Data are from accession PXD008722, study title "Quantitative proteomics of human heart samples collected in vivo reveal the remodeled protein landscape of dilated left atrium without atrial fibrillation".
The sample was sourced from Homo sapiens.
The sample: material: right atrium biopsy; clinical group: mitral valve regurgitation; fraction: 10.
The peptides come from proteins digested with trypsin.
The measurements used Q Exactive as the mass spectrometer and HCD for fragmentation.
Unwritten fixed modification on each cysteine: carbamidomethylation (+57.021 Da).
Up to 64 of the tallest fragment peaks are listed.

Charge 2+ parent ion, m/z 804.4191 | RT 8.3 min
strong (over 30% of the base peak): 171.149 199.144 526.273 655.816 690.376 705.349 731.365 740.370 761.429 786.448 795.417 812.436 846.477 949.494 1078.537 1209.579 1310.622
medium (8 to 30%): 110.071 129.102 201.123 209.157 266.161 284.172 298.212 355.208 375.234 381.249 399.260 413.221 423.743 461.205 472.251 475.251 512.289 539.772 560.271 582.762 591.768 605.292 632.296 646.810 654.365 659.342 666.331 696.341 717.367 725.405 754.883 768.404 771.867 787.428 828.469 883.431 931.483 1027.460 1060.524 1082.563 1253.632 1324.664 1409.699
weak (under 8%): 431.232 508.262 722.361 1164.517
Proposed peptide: VVVTMEHSAKGNAHK, 0.99
Theoretical neutral mass: 1606.8250 Da
Precursor mass error: -0.8 ppm
Intensity explained: 66%
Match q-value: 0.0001
From protein: Succinyl-CoA:3-ketoacid coenzyme A transferase 1, mitochondrial (OXCT1, P55809)
Measured neutral mass: 1606.824 Da
Interpreted peaks: 284.172 is y2 +HK | 355.208 is y3 +A | 526.273 is y5 +GN | 654.365 is y6 +K | 725.405 is y7 +A | 812.436 is y8 +S | 949.494 is y9 +H | 475.251 is y9 2+ | 1078.537 is y10 +E | 539.772 is y10 2+ | 1209.579 is y11 +M | 605.292 is y11 2+ | 1310.622 is y12 +T | 655.816 is y12 2+ | 1409.699 is y13 +V | 705.349 is y13 2+ | 754.883 is y14 2+ +V | 199.144 is b2 +VV | 298.212 is b3 +V | 399.260 is b4 +T | 659.342 is b6 +ME | 883.431 is b8 +HS | 1082.563 is b10 +AK | 1253.632 is b12 +GN | 1324.664 is b13 +A | 731.365 is b14 2+ +H | 129.102 is y1-H2O | 266.161 is y2-H2O | 931.483 is y9-H2O | 1060.524 is y10-H2O | 646.810 is y12-H2O 2+ | 696.341 is y13-H2O 2+ | 381.249 is b4-H2O | 512.289 is b5-H2O | 722.361 is b14-H2O 2+ | 171.149 is a2 | 795.417 is p-H2O 2+ | 201.123 is VT internal | 431.232 is VVTM internal | 461.205 is VTME internal | 110.071 is immonium H